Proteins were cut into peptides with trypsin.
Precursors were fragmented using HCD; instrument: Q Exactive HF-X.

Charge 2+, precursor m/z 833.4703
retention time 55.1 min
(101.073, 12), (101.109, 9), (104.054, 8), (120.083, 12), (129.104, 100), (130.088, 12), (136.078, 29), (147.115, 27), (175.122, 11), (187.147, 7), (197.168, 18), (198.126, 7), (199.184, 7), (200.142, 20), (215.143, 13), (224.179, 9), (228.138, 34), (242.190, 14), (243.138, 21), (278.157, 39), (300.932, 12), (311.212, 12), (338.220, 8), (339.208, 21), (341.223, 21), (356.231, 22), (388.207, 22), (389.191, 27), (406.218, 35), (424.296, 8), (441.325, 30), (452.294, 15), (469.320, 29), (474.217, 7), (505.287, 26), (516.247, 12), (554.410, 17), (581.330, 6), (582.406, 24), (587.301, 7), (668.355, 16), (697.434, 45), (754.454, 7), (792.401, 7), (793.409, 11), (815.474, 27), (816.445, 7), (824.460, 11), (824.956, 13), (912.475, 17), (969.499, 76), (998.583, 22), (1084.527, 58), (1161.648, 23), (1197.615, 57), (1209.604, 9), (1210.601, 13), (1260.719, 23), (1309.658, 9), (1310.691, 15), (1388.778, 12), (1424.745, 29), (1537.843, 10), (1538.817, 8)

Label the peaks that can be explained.
147.115: y1 | 278.157: y2 | 406.218: y3 | 505.287: y4 | 668.355: y5 | 912.475: y7 | 969.499: y8 | 1084.527: y9 | 1197.615: y10 | 1310.691: y11 | 1424.745: y12 | 1537.843: y13 | 242.190: b2 | 356.231: b3 | 469.320: b4 | 582.406: b5 | 697.434: b6 | 754.454: b7 | 998.583: b9 | 1161.648: b10 | 581.330: b10^2 | 1260.719: b11 | 1388.778: b12 | 129.104: y1-18 | 130.088: y1-17 | 388.207: y3-18 | 389.191: y3-17 | 224.179: b2-18 | 338.220: b3-18 | 339.208: b3-17 | 452.294: b4-17 | 101.109: a1 | 441.325: a4 | 554.410: a5 | 824.460: parent-18^2 | 824.956: parent-17^2 | 200.142: int LN-28 | 228.138: int LN | 341.223: int LNI | 101.073: imm(Q) | 104.054: imm(M) | 120.083: imm(F) | 136.078: imm(Y)

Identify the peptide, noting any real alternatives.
{"KLNILDGPFYVQMK": "99%"}

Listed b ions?
b2, b3, b4, b5, b6, b7, b9, b10, b11 and b12.

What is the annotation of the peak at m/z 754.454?
mz=754.454; ion=b7; description=the first 7 residues (KLNILDG), charge 1+

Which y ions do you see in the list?
y1, y2, y3, y4, y5, y7, y8, y9, y10, y11, y12 and y13.